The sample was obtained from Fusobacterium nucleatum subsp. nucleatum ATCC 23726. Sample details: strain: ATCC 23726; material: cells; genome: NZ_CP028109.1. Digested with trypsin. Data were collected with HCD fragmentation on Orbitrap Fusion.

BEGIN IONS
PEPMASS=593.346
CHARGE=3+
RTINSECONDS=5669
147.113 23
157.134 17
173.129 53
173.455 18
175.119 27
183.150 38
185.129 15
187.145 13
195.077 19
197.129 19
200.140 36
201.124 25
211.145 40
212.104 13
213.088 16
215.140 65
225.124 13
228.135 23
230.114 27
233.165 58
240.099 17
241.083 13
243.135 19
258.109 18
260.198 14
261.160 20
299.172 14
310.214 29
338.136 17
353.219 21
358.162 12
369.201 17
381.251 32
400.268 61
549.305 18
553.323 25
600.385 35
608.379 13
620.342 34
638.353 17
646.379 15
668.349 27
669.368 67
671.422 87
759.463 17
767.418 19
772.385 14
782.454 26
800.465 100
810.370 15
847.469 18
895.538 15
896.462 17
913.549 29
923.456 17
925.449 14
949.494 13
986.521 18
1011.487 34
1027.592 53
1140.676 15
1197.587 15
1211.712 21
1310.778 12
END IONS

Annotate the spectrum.
y1 147.113
y3 400.268
y5 600.385
y6 671.422
y7 800.465
y8 913.549
y9 1027.592
y10 1140.676
y11 1211.712
y12 1310.778
b2 258.109
b6 638.353
y7-18 782.454
y8-18 895.538
b2-18 240.099
b2-17 241.083
b3-17 338.136
b5-18 549.305
b6-18 620.342
b8-18 847.469
a2 230.114
int(AIN) 299.172
int(PLV) 310.214
int(PLVA) 381.251
int(PLVAIN) 608.379

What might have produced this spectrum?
{"QEPLVAINIEASIRPK": "99%"}

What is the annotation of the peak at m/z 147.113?
The peak at m/z 147.113 comes from y1, that is, the last residue (K), charge 1+.

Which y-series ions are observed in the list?
y1, y3, y5, y6, y7, y8, y9, y10, y11 and y12.

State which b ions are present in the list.
b2 and b6.

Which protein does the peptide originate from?
Autotransporter domain-containing protein (HMPREF0397_1414, D5RDX9), residues 194 to 209.